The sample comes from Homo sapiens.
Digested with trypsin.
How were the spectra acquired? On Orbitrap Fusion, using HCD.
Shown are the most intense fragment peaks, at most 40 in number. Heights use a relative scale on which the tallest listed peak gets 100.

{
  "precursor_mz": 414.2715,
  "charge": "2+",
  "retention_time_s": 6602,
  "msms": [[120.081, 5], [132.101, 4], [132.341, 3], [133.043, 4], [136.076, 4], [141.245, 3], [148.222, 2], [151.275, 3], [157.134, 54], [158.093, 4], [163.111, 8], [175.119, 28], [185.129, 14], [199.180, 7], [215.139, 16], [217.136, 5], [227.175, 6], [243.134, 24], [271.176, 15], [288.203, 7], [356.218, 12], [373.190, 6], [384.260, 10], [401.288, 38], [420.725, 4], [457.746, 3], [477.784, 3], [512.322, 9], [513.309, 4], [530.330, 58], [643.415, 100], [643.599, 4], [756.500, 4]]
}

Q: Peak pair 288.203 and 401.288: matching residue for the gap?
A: Gap 113.085: leucine or isoleucine (L/I), residue mass 113.084.

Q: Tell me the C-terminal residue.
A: Residue: arginine (R).

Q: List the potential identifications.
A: ALLELLR
Certainty: 99%

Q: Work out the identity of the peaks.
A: y1 175.119, y2 288.203, y3 401.288, y4 530.330, y5 643.415, y6 756.500, b2 185.129, y1-NH3 158.093, y2-NH3 271.176, y3-NH3 384.260, y4-H2O 512.322, y4-NH3 513.309, a2 157.134, int(LL-CO) 199.180, int(LE-CO) 215.139, int(LL) 227.175, int(LE) 243.134, int(LLE) 356.218

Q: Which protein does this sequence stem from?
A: Dual E2 ubiquitin-conjugating enzyme/E3 ubiquitin-protein ligase BIRC6 (BIRC6, Q9NR09), residues 4394 to 4400 (other genes whose proteins hold it: 1).

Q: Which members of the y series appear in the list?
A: y1, y2, y3, y4, y5 and y6.

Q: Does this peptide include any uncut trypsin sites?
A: Zero.

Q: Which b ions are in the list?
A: b2.